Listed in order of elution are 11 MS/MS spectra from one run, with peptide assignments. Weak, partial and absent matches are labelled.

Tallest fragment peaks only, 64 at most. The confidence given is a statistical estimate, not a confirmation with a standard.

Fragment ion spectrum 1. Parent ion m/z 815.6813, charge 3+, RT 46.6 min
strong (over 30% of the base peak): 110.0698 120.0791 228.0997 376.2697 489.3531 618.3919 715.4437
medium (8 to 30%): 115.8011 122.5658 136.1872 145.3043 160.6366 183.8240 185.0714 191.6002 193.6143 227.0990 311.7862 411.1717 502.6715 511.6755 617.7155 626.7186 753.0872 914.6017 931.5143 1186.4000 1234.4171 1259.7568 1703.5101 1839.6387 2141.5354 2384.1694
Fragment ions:
- y1 +K(tmt), 376.2697
- y2 +L, 489.3531
- y3 +E, 618.3919
- y4 +P, 715.4437
- y6 +ES, 931.5143
- b3 +HSW, 411.1717
- b8^2+, 511.6755
- b10^2+ +ET, 626.7186
- b8-H2O^2+, 502.6715
- b10-H2O, 1234.4171
- b10-H2O^2+, 617.7155
- int(PE), 227.0990
- Imm-H, 110.0698
- Imm-F, 120.0791
Proposed peptide: HSWHDEDDETFDESPELK(tmt)
Conf.: good, 90%
Modified residues: a TMT 6/10/11-plex tag on K18
Precursor neutral mass: 2444.022 Da
Order not fixed by the main ion series: H1-W3, H4-D8, E9-T10, F11-D12, E13-S14

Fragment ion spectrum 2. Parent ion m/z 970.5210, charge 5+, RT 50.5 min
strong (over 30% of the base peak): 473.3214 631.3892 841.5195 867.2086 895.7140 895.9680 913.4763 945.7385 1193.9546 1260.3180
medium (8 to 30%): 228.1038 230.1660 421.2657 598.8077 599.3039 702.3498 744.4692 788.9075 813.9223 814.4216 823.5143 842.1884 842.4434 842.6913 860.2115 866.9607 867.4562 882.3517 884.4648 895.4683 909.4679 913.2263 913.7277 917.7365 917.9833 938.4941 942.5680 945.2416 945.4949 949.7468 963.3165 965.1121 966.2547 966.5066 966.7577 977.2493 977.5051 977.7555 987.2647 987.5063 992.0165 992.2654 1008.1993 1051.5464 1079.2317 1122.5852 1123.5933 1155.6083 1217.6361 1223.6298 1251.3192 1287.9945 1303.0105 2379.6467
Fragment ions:
- y2 +PK(tmt), 473.3214
- y4 +GT, 631.3892
- y5 +L, 744.4692
- y6 +P, 841.5195
- y6^2+, 421.2657
- y7 +T, 942.5680
- b5, 702.3498
- b10^2+, 598.8077
- b23^3+, 1008.1993
- b26^3+ +ETL, 1122.5852
- b27^3+ +V, 1155.6083
- y6-H2O, 823.5143
- cleaved tag, 230.1660
- b10^2+ isotope, 599.3039
Proposed peptide: (tmt)-ENSAAPSPGRPQSASPAK(tmt)EEQK(tmt)SETLVNAQQTPLGTPK(tmt) picked at isotope +1
Conf.: good, 85%
Modified residues: a TMT 6/10/11-plex tag on the N-terminus, a TMT 6/10/11-plex tag on K18, a TMT 6/10/11-plex tag on K22 and a TMT 6/10/11-plex tag on K38
Precursor neutral mass: 4847.569 Da (M+1 peak)
Order not fixed by the main ion series: E1-A5, P6-R10, P11-S23, E24-L26, N28-Q31, G35-T36, P37-K38

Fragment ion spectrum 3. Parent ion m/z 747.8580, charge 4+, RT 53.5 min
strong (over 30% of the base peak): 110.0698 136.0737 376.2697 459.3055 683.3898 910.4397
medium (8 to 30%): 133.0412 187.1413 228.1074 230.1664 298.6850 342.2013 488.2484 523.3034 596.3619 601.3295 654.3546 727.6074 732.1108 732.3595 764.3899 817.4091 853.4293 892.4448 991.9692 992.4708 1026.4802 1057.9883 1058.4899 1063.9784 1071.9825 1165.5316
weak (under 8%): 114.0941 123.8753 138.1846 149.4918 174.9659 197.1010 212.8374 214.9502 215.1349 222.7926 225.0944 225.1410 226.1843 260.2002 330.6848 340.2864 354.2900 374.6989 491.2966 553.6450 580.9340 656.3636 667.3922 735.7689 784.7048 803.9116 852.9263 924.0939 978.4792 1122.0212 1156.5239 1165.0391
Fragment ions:
- y1 +K(tmt), 376.2697
- y2 +M(ox), 523.3034
- y3^2+ +H, 330.6848
- b2 +(tmt)-EE, 488.2484
- b3 +L, 601.3295
- b4 +Y, 764.3899
- b5 +Q, 892.4448
- b11^2+, 817.4091
- b12^2+ +A, 852.9263
- b13^2+ +D, 910.4397
- b14^2+ +Y, 991.9692
- b15^2+ +C(cam), 1071.9825
- b17^2+ +VS, 1165.0391
- y2-CH4SO, 459.3055
- y3-CH4SO, 596.3619
- y3-CH4SO^2+, 298.6850
- y4-CH4SO, 683.3898
- b17-NH3^2+, 1156.5239
- int(LT-CO), 187.1413
- int(SH-CO), 197.1010
- int(LT), 215.1349
- int(SH), 225.0944
- Imm-H, 110.0698
- Imm-C(cam), 133.0412
- Imm-Y, 136.0737
- cleaved tag, 230.1664
- b12^2+ isotope, 853.4293
- b14^2+ isotope, 992.4708
- b17^2+ isotope, 1165.5316
Proposed peptide: (tmt)-EELYQNLTREQADYC(cam)VSHM(ox)K(tmt)
Conf.: firm, 99%
Modified residues: a TMT 6/10/11-plex tag on the N-terminus, carbamidomethylation on C15, oxidation on M19 and a TMT 6/10/11-plex tag on K20
Precursor neutral mass: 2987.403 Da
Order not fixed by the main ion series: E1-E2, N6-Q11, V16-S17

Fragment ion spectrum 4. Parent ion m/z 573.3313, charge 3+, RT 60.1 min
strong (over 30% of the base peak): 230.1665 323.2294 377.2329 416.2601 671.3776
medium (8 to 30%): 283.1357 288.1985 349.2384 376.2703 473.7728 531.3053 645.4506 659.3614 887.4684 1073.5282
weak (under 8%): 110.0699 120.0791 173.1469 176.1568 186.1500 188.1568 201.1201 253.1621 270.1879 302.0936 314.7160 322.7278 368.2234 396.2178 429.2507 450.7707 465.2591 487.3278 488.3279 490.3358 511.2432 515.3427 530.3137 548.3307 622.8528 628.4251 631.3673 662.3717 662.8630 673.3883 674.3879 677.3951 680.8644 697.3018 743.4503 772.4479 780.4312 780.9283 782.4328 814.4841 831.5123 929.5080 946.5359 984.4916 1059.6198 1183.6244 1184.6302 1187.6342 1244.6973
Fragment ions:
- y1 +K(tmt), 376.2703
- y3 +LR, 645.4506
- y3^2+, 323.2294
- y5 +AD, 831.5123
- y5^2+, 416.2601
- y6 +N(deam), 946.5359
- y6^2+, 473.7728
- y7 +L, 1059.6198
- y7^2+, 530.3137
- y9 +GQ, 1244.6973
- y9^2+, 622.8528
- y10^2+ +P, 671.3776
- b1 +(tmt)-F, 377.2329
- b3 +PG, 531.3053
- b4 +Q, 659.3614
- b5 +L, 772.4479
- b6 +N(deam), 887.4684
- b8 +AD, 1073.5282
- y2-NH3, 515.3427
- y3-NH3, 628.4251
- y3-NH3^2+, 314.7160
- y4-NH3, 743.4503
- y5-NH3, 814.4841
- y6-NH3, 929.5080
- y6-NH3^2+, 465.2591
- y10-H2O^2+, 662.3717
- a1, 349.2384
- a4, 631.3673
- int(LR), 270.1879
- int(PGQ), 283.1357
- int(N(deam)AD), 302.0936
- int(PGQL), 396.2178
- int(PGQLN(deam)), 511.2432
- Imm-F, 120.0791
- cleaved tag, 230.1665
Proposed peptide: (tmt)-FPGQLN(deam)ADLRK(tmt)
Conf.: firm, 99%
Modified residues: a TMT 6/10/11-plex tag on the N-terminus, deamidation on N6 and a TMT 6/10/11-plex tag on K11
Precursor neutral mass: 1716.972 Da
Order not fixed by the main ion series: A7-D8, L9-R10

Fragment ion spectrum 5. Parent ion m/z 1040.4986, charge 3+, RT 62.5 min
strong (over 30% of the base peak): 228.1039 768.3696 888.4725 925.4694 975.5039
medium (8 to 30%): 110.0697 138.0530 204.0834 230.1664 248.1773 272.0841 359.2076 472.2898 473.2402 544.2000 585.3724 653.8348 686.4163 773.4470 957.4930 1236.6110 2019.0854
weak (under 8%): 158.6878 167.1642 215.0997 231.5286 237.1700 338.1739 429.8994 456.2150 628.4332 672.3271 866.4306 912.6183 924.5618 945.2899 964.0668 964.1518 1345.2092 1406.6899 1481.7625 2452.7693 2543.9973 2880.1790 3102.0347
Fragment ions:
- y4, 473.2402
- y6 +AQ, 672.3271
- y9 +PGV, 925.4694
- y12 +PVD, 1236.6110
- b1 +(tmt)-E, 359.2076
- b2 +L, 472.2898
- b3 +L, 585.3724
- b4 +T, 686.4163
- b5 +S, 773.4470
- b6 +D, 888.4725
- b7 +S, 975.5039
- b10^2+ +PPH, 653.8348
- b12^2+ +ND, 768.3696
- y4-NH3, 456.2150
- b7-H2O, 957.4930
- int(VD), 215.0997
- Imm-H, 110.0697
- cleaved tag, 230.1664
Proposed peptide: (tmt)-ELLTSDSPPHNDIM(ox)SPVDPGVAQPNSR picked at isotope +1
Conf.: good, 90%
Modified residues: a TMT 6/10/11-plex tag on the N-terminus and oxidation on M14
Precursor neutral mass: 3118.474 Da (M+1 peak)
Order not fixed by the main ion series: P8-H10, N11-D12, I13-S15, P16-D18, P19-V21, A22-Q23, P24-R27

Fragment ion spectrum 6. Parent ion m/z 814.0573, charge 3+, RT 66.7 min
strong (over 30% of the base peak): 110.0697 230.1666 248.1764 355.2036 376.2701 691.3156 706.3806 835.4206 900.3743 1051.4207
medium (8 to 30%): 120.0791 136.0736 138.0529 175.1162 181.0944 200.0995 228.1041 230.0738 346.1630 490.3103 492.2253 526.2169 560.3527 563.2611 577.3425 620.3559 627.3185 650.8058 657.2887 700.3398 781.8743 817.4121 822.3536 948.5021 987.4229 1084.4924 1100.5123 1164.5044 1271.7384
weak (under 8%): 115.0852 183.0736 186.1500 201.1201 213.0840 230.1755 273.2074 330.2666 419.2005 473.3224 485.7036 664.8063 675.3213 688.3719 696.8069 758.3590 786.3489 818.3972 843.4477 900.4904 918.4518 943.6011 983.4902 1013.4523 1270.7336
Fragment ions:
- y1 +K(tmt), 376.2701
- y2 +N, 490.3103
- y3 +S, 577.3425
- y4 +E, 706.3806
- y5 +E, 835.4206
- y6 +I, 948.5021
- b2 +(tmt)-DM(ox), 492.2253
- b3 +A, 563.2611
- b4 +Q, 691.3156
- b5 +M, 822.3536
- b7 +ND, 1051.4207
- b8 +L, 1164.5044
- y4-H2O, 688.3719
- y5-H2O, 817.4121
- y5-NH3, 818.3972
- b4-CH4SO, 627.3185
- b5-CH4SO, 758.3590
- b7-CH4SO, 987.4229
- b8-CH4SO, 1100.5123
- cleaved tag, 230.1666
Proposed peptide: (tmt)-DM(ox)AQMNDLQAQIEESNK(tmt) picked at isotope +1
Conf.: firm, 98%
Modified residues: a TMT 6/10/11-plex tag on the N-terminus, oxidation on M2 and a TMT 6/10/11-plex tag on K17
Precursor neutral mass: 2439.150 Da (M+1 peak)
Order not fixed by the main ion series: D1-M2, N6-D7, Q9-Q11

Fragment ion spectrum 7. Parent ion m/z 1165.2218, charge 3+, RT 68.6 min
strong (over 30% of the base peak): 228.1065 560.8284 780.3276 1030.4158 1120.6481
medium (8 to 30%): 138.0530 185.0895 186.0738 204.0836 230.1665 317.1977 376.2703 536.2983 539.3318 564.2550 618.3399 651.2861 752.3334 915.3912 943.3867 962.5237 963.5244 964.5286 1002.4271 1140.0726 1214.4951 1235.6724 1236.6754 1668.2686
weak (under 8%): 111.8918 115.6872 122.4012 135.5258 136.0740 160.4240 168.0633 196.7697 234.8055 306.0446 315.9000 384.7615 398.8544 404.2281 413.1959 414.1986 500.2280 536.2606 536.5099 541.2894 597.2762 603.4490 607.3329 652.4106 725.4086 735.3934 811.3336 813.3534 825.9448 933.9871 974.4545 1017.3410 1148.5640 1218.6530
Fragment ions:
- y1 +K(tmt), 376.2703
- y2 +Y, 539.3318
- y3 +L, 652.4106
- y8, 1120.6481
- y8^2+, 560.8284
- y9 +D, 1235.6724
- y9^2+, 618.3399
- y11^2+ +TL, 725.4086
- b1 +(tmt)-S, 317.1977
- b2 +S, 404.2281
- b3 +C(cam), 564.2550
- b4 +S, 651.2861
- b5 +E, 780.3276
- b6 +Y, 943.3867
- b7 +S, 1030.4158
- b9 +PS, 1214.4951
- y9-NH3, 1218.6530
- a3, 536.2606
- a5, 752.3334
- a6, 915.3912
- a7, 1002.4271
- int(SP), 185.0895
- int(PSLD), 413.1959
- int(PSLDS), 500.2280
- int(PSPSLD), 597.2762
- Imm-Y, 136.0740
- cleaved tag, 230.1665
- y9 isotope, 1236.6754
Proposed peptide: (tmt)-SSC(cam)SEYSPSPSLDSEAETLDGGPTRLYK(tmt) picked at isotope +2
Conf.: good, 90%
Modified residues: a TMT 6/10/11-plex tag on the N-terminus, carbamidomethylation on C3 and a TMT 6/10/11-plex tag on K28
Precursor neutral mass: 3492.644 Da (M+2 peak)
Order not fixed by the main ion series: P8-S9, P10-E17, T18-L19, G21-R25

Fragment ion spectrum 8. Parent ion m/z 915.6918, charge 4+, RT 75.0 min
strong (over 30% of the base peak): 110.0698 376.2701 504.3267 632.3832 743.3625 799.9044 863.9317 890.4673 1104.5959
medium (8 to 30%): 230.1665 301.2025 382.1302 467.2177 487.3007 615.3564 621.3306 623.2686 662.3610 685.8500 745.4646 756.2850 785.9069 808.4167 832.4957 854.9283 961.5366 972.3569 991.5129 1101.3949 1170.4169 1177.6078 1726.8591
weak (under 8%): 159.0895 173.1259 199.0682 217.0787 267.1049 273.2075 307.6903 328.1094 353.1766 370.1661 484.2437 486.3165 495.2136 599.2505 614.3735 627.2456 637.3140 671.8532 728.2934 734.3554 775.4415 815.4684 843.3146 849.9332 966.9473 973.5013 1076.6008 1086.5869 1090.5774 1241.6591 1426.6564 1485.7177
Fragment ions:
- y1 +K(tmt), 376.2701
- y2 +Q, 504.3267
- y3 +Q, 632.3832
- y4 +I, 745.4646
- y5 +S, 832.4957
- y6 +E, 961.5366
- y7 +E, 1090.5774
- y8 +S, 1177.6078
- y15^2+, 966.9473
- b1 +(tmt)-A, 301.2025
- b4 +PYT, 662.3610
- b5 +L, 775.4415
- b6 +D, 890.4673
- b7 +T, 991.5129
- b8 +L, 1104.5959
- b9 +H, 1241.6591
- b9^2+, 621.3306
- b10^2+ +E, 685.8500
- b11 +D, 1485.7177
- b11^2+, 743.3625
- b12^2+ +L, 799.9044
- b13 +Q, 1726.8591
- b13^2+, 863.9317
- y2-H2O, 486.3165
- y2-NH3, 487.3007
- y3-H2O, 614.3735
- y3-NH3, 615.3564
- y5-NH3, 815.4684
- b7-H2O, 973.5013
- b8-H2O, 1086.5869
- b11-H2O^2+, 734.3554
- b13-H2O^2+, 854.9283
- a1, 273.2075
- a8, 1076.6008
- int(DT-H2O), 199.0682
- int(DT), 217.0787
- int(HE), 267.1049
- int(PPGT), 353.1766
- int(PGTN), 370.1661
- int(HED), 382.1302
- int(DTLH), 467.2177
- int(LHED), 495.2136
- int(PPGTNC(cam)), 627.2456
- Imm-H, 110.0698
- cleaved tag, 230.1665
Proposed peptide: (tmt)-APYTLDTLHEDLQPPGTNC(cam)ESEESIQQK(tmt) picked at isotope +1
Conf.: firm, 98%
Modified residues: a TMT 6/10/11-plex tag on the N-terminus, carbamidomethylation on C19 and a TMT 6/10/11-plex tag on K28
Precursor neutral mass: 3658.738 Da (M+1 peak)
Order not fixed by the main ion series: P2-T4, P14-E20

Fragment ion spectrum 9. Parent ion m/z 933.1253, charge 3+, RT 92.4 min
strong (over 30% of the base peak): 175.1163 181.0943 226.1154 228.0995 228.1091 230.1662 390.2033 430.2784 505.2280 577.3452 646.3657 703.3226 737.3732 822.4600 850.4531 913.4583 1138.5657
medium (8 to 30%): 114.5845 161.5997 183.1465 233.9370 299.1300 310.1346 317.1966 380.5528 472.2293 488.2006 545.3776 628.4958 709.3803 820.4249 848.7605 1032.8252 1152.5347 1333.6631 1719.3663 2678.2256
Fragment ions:
- y1 +R, 175.1163
- y3 +SQ, 390.2033
- y4 +N(deam), 505.2280
- y6 +PT, 703.3226
- y8 +PL, 913.4583
- y10 +PQ, 1138.5657
- b1 +(tmt)-S, 317.1966
- b2 +L, 430.2784
- b3 +F, 577.3452
- b4 +C(cam), 737.3732
- b5 +L, 850.4531
- y4-NH3, 488.2006
- a4, 709.3803
- a5, 822.4600
- int(PQ), 226.1154
- int(PSGG), 299.1300
- cleaved tag, 230.1662
Proposed peptide: (tmt)-SLFC(cam)LPSGGPSPTEPQPLPTN(deam)SQR
Conf.: good, 85%
Modified residues: a TMT 6/10/11-plex tag on the N-terminus, carbamidomethylation on C4 and deamidation on N21
Precursor neutral mass: 2796.354 Da
Order not fixed by the main ion series: P6-E14, P15-Q16, P17-L18, P19-T20, S22-Q23

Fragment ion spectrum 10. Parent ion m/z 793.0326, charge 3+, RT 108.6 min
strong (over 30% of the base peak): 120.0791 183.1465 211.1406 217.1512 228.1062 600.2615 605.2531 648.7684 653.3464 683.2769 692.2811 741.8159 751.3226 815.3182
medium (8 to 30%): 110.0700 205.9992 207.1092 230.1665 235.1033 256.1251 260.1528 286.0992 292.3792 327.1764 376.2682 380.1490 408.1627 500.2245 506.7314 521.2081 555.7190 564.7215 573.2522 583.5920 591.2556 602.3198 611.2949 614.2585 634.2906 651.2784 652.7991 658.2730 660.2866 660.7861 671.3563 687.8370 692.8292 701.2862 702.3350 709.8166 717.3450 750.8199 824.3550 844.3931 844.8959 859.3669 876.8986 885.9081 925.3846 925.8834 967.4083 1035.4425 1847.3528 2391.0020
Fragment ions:
- y2 +VV, 217.1512
- b4, 815.3182
- b4^2+, 408.1627
- b6^2+ +PE, 521.2081
- b7^2+ +S, 564.7215
- b8^2+ +V, 614.2585
- b10^2+ +SS, 701.2862
- b11^2+ +V, 750.8199
- b12^2+ +F, 824.3550
- b14^2+ +SD, 925.3846
- b3-H3PO4, 602.3198
- b4-H3PO4, 717.3450
- b4-CH4SO, 751.3226
- b7-H2O^2+, 555.7190
- b8-H2O^2+, 605.2531
- b9-H2O^2+, 648.7684
- b10-H2O^2+, 692.2811
- b11-H2O^2+, 741.8159
- int(PI-CO), 183.1465
- int(FS-CO), 207.1092
- int(PI), 211.1406
- int(FS), 235.1033
- int(PESVS), 500.2245
- Imm-F, 120.0791
- cleaved tag, 230.1665
- b14^2+ isotope, 925.8834
Proposed peptide: (tmt)-RM(ox)S(ph)DPESVSSVFSDTPIVV
Conf.: firm, 98%
Modified residues: a TMT 6/10/11-plex tag on the N-terminus, oxidation on M2 and phosphorylation on S3
Precursor neutral mass: 2376.076 Da
Order not fixed by the main ion series: R1-D4, P5-E6, S13-D14, T15-I17

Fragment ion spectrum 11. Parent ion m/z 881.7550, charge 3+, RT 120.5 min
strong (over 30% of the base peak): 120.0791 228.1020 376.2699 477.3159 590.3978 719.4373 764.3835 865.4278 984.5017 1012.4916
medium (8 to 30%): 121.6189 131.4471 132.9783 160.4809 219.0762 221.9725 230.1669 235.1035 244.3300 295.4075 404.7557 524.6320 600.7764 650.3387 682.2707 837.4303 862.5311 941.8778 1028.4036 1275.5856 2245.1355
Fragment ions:
- y1 +K(tmt), 376.2699
- y2 +T, 477.3159
- y3 +I, 590.3978
- y4 +E, 719.4373
- b3 +(tmt)-LC(cam)F, 650.3387
- b4 +N, 764.3835
- b5 +T, 865.4278
- b6 +F, 1012.4916
- a5, 837.4303
- a6, 984.5017
- Imm-F, 120.0791
- cleaved tag, 230.1669
Proposed peptide: (tmt)-LC(cam)FNTFFN(deam)FEDMQEITK(tmt)
Conf.: fair, 70%
Alternatives: (tmt)-LC(cam)FNTFFNFEDMQ(deam)EITK(tmt), speculative, 15%
Precursor neutral mass: 2642.243 Da

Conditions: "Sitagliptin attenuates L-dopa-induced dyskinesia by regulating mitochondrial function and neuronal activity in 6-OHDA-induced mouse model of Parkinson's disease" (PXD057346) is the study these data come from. The sample was sourced from Mus musculus. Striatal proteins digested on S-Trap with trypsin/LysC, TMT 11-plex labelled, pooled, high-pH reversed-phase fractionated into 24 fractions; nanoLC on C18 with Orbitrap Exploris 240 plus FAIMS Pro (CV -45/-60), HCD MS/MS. Conditions of this sample: run type: fraction series; material: striatum; mixed conditions: vehicle + L-dopa and sitagliptin + L-dopa; fraction: fraction 09. Peptides were produced with trypsin as the protease. The instrument was Orbitrap Exploris 240, and the fragmentation method was HCD.